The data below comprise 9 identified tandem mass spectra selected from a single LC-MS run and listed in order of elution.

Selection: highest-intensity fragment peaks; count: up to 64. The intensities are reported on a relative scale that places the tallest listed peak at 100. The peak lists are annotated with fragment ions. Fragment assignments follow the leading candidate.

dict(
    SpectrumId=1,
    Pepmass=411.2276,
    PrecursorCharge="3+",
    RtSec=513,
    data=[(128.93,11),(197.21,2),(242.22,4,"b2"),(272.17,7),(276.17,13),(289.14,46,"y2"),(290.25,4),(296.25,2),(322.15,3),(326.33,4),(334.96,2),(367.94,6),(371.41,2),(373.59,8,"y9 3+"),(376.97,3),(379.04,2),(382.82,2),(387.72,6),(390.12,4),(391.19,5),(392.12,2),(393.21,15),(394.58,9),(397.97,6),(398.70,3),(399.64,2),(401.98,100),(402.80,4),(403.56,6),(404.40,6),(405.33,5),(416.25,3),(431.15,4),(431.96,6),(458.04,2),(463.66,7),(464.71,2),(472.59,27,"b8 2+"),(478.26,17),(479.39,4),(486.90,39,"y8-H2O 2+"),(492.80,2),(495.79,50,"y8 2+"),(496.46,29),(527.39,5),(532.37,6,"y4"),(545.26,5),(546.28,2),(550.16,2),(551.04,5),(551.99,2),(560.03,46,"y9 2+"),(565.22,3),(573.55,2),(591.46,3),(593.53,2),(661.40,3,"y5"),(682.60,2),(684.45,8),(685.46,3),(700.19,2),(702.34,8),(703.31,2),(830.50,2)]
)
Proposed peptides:
#1 LKESLEKDNR - very high
Modified residues: none
Mass error: +3.4 ppm
Backbone bonds with an ion: 5 of 9
Protein match: Ribonuclease Y (rny, A0A1F2PHB9)
Taxon: Acetobacterium wieringae
Measured neutral mass: 1230.661 Da

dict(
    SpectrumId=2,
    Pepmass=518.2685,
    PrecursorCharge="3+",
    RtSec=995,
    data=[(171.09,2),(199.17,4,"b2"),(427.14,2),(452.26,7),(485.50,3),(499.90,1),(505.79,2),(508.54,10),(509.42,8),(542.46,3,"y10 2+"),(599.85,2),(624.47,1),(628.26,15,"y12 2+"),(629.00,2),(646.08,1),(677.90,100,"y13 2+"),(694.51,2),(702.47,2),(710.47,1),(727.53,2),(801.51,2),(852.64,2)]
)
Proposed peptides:
#1 VVVGDNPSLGM[Oxidation]HVGR - high
Modified residues: oxidation on M11
Mass error: +0.6 ppm
Backbone bonds with an ion: 3 of 14
Measured neutral mass: 1551.784 Da

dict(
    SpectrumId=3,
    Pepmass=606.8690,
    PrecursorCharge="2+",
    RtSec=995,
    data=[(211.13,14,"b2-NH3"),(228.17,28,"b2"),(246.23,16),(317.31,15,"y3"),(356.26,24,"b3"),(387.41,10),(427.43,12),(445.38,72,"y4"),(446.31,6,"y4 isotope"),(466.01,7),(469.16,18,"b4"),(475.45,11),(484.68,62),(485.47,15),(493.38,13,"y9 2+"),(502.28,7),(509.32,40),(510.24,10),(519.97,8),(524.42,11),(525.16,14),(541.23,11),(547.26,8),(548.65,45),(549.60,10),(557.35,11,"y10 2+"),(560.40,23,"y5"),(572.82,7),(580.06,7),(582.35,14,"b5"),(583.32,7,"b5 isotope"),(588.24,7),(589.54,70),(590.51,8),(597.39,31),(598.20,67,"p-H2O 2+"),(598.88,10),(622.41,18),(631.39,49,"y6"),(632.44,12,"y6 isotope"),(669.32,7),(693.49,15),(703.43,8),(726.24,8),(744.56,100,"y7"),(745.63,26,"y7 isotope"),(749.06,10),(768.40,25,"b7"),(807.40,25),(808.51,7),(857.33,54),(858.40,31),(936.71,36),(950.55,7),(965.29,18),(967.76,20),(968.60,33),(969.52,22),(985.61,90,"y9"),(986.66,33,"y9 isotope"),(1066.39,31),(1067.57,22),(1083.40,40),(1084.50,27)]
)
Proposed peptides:
#1 VQQILADKGIK - very high
Modified residues: none
Mass error: -0.3 ppm
Backbone bonds with an ion: 8 of 10
Protein match: phosphoenolpyruvate--glycerone phosphotransferase (dhaK_1, A0A1F2PKU9)
Taxon: Acetobacterium wieringae
Measured neutral mass: 1211.723 Da

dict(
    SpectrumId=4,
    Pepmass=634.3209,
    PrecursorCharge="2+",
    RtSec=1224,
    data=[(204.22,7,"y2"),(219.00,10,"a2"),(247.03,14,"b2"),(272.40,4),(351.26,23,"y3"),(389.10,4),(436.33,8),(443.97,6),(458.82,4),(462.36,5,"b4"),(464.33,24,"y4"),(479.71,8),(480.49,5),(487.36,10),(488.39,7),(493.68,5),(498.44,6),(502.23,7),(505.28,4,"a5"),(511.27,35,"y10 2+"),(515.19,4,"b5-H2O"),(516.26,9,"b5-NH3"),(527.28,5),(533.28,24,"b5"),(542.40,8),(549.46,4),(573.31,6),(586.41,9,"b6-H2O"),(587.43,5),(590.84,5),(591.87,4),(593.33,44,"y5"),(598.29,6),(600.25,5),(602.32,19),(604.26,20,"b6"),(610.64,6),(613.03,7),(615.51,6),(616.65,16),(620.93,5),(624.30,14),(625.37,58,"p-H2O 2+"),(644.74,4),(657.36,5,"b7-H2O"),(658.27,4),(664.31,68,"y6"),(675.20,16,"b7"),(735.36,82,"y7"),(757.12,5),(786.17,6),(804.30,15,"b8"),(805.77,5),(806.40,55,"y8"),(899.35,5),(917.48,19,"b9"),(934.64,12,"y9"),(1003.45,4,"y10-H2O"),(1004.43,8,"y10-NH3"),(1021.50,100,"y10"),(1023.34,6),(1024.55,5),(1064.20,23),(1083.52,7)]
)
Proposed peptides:
#1 FVSQAAAELM[Oxidation]GK - very high
Modified residues: oxidation on M10
Mass error: -0.5 ppm
Backbone bonds with an ion: 9 of 11
Protein match: Acetate kinase (ackA, A0ABY6HA57)
Taxon: Acetobacterium wieringae
Measured neutral mass: 1266.627 Da

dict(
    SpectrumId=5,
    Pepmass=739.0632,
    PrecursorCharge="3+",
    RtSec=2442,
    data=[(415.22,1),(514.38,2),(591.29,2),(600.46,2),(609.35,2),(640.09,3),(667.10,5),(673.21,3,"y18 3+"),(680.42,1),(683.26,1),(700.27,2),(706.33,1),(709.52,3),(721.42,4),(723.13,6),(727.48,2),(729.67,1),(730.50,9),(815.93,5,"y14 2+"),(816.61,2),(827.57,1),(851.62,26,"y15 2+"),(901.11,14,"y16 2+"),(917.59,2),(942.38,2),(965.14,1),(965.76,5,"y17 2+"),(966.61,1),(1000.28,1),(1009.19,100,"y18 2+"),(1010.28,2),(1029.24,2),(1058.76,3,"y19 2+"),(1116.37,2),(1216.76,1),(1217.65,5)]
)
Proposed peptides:
#1 VVSEVAEDEVLAELEKVQTK - high
Modified residues: none
Mass error: +2.1 ppm
Backbone bonds with an ion: 6 of 19
Protein match: Trigger factor (tig, A0A136WDY1)
Taxon: Anaerotignum neopropionicum
Measured neutral mass: 2214.168 Da

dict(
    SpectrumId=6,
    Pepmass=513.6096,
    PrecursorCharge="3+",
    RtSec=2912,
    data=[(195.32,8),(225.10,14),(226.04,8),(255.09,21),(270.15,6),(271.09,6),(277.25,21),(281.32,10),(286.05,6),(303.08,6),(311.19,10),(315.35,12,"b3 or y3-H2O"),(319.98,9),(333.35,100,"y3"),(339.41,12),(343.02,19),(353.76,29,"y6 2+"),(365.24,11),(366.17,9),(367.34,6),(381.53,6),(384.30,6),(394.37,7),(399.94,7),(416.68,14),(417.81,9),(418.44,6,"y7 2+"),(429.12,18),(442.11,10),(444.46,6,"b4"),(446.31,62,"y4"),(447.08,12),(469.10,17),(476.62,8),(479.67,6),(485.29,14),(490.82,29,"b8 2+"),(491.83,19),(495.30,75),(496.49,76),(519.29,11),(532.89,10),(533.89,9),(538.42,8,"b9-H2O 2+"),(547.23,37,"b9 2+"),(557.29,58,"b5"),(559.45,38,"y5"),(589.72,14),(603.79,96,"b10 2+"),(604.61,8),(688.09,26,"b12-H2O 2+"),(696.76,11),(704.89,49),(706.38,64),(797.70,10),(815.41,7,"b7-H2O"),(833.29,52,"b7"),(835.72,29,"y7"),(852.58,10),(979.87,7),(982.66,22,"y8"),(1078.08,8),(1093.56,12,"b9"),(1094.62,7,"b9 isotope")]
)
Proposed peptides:
#1 KADEIFEFLLGEK - very high
Modified residues: none
Mass error: +2.7 ppm
Backbone bonds with an ion: 7 of 12
Measured neutral mass: 1537.807 Da

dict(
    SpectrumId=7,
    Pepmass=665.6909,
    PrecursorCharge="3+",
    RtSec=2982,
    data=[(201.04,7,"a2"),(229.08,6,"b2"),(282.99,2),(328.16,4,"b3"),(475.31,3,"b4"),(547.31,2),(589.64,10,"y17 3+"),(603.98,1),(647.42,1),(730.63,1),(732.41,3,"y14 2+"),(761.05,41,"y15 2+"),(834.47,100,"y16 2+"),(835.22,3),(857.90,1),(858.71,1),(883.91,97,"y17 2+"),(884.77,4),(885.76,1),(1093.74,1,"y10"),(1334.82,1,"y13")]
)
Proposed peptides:
#1 DIVFGEGALSYLAGLEGKR - high
Modified residues: none
Mass error: +1.8 ppm
Backbone bonds with an ion: 6 of 18
Protein match: Iron-containing alcohol dehydrogenase (FXB42_01820, A0A5D0WWM4)
Taxon: Acetobacterium wieringae
Measured neutral mass: 1994.051 Da

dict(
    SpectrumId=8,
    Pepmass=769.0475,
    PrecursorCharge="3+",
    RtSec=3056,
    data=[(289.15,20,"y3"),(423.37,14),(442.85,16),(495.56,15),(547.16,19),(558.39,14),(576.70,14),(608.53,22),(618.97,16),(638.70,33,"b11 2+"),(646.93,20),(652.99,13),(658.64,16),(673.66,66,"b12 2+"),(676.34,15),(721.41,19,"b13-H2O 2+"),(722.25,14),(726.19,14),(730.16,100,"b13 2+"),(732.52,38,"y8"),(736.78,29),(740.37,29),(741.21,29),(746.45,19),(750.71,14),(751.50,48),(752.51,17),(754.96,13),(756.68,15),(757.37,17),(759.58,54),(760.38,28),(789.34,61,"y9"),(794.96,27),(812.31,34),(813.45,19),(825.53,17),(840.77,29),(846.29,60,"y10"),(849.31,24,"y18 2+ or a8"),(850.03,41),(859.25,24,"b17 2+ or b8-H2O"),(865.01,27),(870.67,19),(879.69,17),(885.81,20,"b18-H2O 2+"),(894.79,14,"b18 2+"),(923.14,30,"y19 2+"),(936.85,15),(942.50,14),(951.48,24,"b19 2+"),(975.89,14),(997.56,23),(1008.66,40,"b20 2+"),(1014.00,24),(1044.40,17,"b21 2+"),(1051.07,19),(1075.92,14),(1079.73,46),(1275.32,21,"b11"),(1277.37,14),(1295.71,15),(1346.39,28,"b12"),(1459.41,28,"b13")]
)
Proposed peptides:
#1 EMAEFGPDWIVAIGGGSALDAAK - high
Modified residues: none
Mass error: +4.8 ppm
Backbone bonds with an ion: 10 of 22
Protein match: Iron-containing alcohol dehydrogenase (FXB42_01820, A0A5D0WWM4)
Taxon: Acetobacterium wieringae
Measured neutral mass: 2304.121 Da

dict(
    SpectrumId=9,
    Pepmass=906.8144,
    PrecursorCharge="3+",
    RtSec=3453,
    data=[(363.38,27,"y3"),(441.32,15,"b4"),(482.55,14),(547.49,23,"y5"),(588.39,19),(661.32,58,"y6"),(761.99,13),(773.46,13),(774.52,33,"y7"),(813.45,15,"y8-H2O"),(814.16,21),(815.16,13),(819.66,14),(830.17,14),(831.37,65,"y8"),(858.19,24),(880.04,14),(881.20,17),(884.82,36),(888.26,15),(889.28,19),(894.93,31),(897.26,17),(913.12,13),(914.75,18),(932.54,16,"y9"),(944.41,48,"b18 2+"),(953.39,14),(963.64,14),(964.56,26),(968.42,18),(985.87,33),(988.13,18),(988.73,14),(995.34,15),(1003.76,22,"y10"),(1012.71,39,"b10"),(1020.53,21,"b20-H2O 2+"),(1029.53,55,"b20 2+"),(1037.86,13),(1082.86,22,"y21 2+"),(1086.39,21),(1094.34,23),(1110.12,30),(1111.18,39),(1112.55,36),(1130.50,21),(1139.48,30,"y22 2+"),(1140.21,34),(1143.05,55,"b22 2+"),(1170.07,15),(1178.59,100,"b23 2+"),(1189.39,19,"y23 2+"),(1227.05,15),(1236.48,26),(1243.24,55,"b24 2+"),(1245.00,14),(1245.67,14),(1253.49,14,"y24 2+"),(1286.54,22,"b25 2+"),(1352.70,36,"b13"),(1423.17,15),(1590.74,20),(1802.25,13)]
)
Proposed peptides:
#1 VLEVNGDTALVQLFESATGINLAESK - very high
Modified residues: none
Mass error: +3.3 ppm
Backbone bonds with an ion: 16 of 25
Protein match: V-type ATP synthase beta chain (ntpB, A0A136WD19)
Taxon: Anaerotignum neopropionicum
Measured neutral mass: 2717.421 Da

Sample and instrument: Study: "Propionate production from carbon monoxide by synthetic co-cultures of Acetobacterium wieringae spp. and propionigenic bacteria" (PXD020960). Organisms in this study: Acetobacterium wieringae and Anaerotignum neopropionicum DSM 3847. The sample: strain: Acetobacterium wieringae strain JM + Anaerotignum neopropionicum DSM 3847; material: cell pellet; treatment: carbon monoxide with 20 mM acetate; medium: basal medium with 1 mM formate, 0.1 g/L yeast extract, 20 mM acetate, CO/N2/CO2 (50:30:20) headspace; time: day 4; extract: SDS lysate, in-gel trypsin digest; fraction: gel slice 2. Enzymatic digestion was performed using trypsin. Fragmentation: CID; instrument: LTQ Orbitrap. MS2 resolution: low (0.5 m/z tolerance).